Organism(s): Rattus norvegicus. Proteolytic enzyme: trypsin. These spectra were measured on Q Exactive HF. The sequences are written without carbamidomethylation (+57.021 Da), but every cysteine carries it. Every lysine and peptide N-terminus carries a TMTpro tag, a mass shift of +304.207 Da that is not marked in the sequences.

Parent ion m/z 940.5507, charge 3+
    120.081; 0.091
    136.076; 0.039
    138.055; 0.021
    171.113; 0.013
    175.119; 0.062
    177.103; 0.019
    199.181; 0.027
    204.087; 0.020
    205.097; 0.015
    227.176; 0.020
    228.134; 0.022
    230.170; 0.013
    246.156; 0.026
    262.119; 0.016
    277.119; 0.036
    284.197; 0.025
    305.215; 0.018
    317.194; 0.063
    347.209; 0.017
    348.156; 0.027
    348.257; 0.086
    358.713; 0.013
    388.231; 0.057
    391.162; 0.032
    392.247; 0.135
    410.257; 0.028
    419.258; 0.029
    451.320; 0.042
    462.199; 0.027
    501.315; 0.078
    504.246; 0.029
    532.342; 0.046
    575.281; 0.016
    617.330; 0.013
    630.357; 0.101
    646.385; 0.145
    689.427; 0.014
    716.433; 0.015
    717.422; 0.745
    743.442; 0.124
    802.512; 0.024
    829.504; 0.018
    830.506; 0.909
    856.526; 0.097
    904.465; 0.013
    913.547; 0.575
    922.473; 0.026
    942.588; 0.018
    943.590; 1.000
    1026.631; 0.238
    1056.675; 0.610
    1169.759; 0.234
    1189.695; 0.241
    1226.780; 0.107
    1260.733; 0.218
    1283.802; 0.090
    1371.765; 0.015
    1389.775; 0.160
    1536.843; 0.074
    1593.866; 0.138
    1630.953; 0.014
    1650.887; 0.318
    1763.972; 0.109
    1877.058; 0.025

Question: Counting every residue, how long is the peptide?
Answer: 24 amino acid residues.

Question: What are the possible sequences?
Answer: NINALLIIGGFEAYLGLLELAAAR (0.99)

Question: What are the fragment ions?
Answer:
m/z 120.081: imm. F
m/z 136.076: imm. Y
m/z 171.113: int. IG
m/z 175.119: y1
m/z 177.103: int. GF-CO
m/z 199.181: int. LL-CO
m/z 205.097: int. GF
m/z 227.176: int. LL
m/z 228.134: int. IN
m/z 246.156: y2
m/z 262.119: int. GGF
m/z 277.119: int. FE
m/z 284.197: int. IIG
m/z 305.215: whole tag
m/z 317.194: y3
m/z 348.156: int. FEA
m/z 388.231: y4
m/z 391.162: int. GGFE
m/z 419.258: b1
m/z 501.315: y5
m/z 532.342: b2
m/z 630.357: y6
m/z 646.385: b3
m/z 689.427: a4
m/z 717.422: b4
m/z 743.442: y7
m/z 802.512: a5
m/z 830.506: b5
m/z 856.526: y8
m/z 913.547: y9
m/z 943.590: b6
m/z 1026.631: y10
m/z 1056.675: b7
m/z 1169.759: b8
m/z 1189.695: y11
m/z 1226.780: b9
m/z 1260.733: y12
m/z 1283.802: b10
m/z 1371.765: y13-H2O
m/z 1389.775: y13
m/z 1536.843: y14
m/z 1593.866: y15
m/z 1630.953: b13
m/z 1650.887: y16
m/z 1763.972: y17
m/z 1877.058: y18

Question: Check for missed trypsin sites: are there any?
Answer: No, none.

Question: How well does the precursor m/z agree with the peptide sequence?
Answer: We calculate m/z 940.5500, so the error is +0.8 ppm.